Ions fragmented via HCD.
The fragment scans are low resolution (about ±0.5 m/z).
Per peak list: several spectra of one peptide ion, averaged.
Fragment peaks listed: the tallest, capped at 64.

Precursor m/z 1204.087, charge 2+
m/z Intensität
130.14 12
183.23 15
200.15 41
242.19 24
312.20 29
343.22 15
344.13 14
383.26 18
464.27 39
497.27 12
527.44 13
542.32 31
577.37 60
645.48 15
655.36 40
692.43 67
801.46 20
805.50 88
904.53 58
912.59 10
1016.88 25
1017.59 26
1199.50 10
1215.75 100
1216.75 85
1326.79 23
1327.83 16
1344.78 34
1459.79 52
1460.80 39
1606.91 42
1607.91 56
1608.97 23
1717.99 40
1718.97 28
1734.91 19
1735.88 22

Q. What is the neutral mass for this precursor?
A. Using (m/z − 1.00728) × 2, the mass is 2406.159 Da.

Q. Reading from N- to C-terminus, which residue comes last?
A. Lysine (K)

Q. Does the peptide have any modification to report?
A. Yes, this peptide carries oxidation on W6.

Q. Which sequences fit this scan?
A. AAGASW(+15.99)IQFDEPTLVLDLDSDK
ID confidence: confident

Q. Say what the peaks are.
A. y1-NH3 (130.14); b3 (200.15); y4 (464.27); b6-H2O (542.32); y5 (577.37); a7 (645.48); b7-H2O (655.36); y6 (692.43); b8 (801.46); y7 (805.50); y8 (904.53); y9 (1017.59); y11 (1215.75); y11 isotope (1216.75); y12-H2O (1326.79); y12-H2O isotope (1327.83); y12 (1344.78); y13 (1459.79); y13 isotope (1460.80); y14 (1606.91); y15 (1734.91); y15 isotope (1735.88)